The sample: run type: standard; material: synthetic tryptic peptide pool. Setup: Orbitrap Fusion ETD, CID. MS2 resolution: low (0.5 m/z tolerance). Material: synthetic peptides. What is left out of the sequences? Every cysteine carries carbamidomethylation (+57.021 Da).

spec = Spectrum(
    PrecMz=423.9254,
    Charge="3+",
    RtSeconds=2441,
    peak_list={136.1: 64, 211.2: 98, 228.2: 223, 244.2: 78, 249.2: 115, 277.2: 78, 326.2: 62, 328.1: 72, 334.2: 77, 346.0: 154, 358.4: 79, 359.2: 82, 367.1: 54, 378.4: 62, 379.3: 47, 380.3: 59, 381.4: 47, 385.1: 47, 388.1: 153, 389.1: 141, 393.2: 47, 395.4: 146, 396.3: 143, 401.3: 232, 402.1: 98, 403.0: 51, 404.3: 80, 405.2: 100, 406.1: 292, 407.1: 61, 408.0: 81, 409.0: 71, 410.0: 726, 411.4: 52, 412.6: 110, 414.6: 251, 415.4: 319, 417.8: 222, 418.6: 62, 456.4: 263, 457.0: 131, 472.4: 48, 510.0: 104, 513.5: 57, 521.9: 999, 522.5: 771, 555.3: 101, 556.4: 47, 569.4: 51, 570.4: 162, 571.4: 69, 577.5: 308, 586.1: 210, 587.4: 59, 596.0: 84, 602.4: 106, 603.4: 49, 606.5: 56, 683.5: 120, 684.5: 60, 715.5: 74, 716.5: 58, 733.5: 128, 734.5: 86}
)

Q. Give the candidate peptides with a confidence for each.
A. VQMPVLDVKLK (confidence 0.99)

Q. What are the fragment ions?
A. 388.1 (y(3)); 602.4 (y(5)); 715.5 (y(6)); 358.4 (y(6)²⁺); 408.0 (y(7)²⁺); 521.9 (y(9)²⁺); 586.1 (y(10)²⁺); 228.2 (b(2)); 359.2 (b(3)); 555.3 (b(5)); 211.2 (b(2)-NH3); 456.4 (y(8)²⁺ or b(4)); 556.4 (b(5) 13C); 603.4 (y(5) 13C)

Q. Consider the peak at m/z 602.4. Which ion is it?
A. m/z 602.4 represents y(5), namely the last 5 residues (DVKLK), charge 1+.

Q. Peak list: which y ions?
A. y3, y5, y6, y7, y9 and y10.

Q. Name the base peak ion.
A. The identity of the m/z 521.9 peak is y(9)²⁺: the last 9 residues (MPVLDVKLK), charge 2+.

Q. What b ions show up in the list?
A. b2, b3 and b5.